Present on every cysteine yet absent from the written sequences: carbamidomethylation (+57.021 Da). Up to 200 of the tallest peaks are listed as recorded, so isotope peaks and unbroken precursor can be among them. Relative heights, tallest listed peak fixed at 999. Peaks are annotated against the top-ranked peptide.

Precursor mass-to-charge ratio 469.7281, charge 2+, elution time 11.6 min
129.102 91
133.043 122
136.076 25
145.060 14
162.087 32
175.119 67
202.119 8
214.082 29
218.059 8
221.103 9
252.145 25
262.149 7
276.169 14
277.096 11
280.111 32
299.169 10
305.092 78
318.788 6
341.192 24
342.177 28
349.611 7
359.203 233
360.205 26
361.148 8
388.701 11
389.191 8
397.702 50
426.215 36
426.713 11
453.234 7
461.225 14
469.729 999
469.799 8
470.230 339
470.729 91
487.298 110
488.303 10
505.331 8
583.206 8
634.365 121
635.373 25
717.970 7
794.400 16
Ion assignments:
y1 175.119
y2 262.149
y3 359.203
y4 487.298
y5 634.365
y6 794.400
y6²⁺ 397.702
y7²⁺ 426.215
b2 145.060
b3 305.092
y3-H2O 341.192
y3-NH3 342.177
y6-H2O²⁺ 388.701
y6-NH3²⁺ 389.191
a3 277.096
precursor²⁺ 469.729
GC internal 218.059
FK internal 276.169
immonium C(cam) 133.043
y3 13C 360.205
y7²⁺ 13C 426.713
precursor²⁺ 13C 470.230
precursor²⁺ 13C2 470.729
y4 13C 488.303
y5 13C 635.373
Best match: SGCFKPSR - very high
Formula: C39H63N13O12S; Monoisotopic mass: 937.4440 Da; Mass error: -2.5 ppm; Share of listed intensity explained: 88%; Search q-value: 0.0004; Protein: Small ribosomal subunit protein eS6 (rps6, Q54UU3); Position in protein: 81-88; Neutral mass: 937.442 Da; Residues the ladder does not order: none

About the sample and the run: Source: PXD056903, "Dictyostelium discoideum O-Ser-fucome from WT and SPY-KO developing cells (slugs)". Taxonomy: Dictyostelium discoideum. Anti-FOS antibody bead immunoprecipitation from CHAPS lysate, elution with methylfucoside in urea, reduction, alkylation, LysC/trypsin digestion, C18 cleanup; nanoLC 75 min gradient, Q Exactive Plus, stepped HCD, top 20. Recorded for this sample: strain: AX3; genotype: wild type; treatment: immunoprecipitation with anti-O-Ser-fucose antibody; extract: anti-FOS immunoprecipitate. The protein sample was treated with trypsin for digestion. Instrument used: Q Exactive Plus. Fragmentation used: HCD.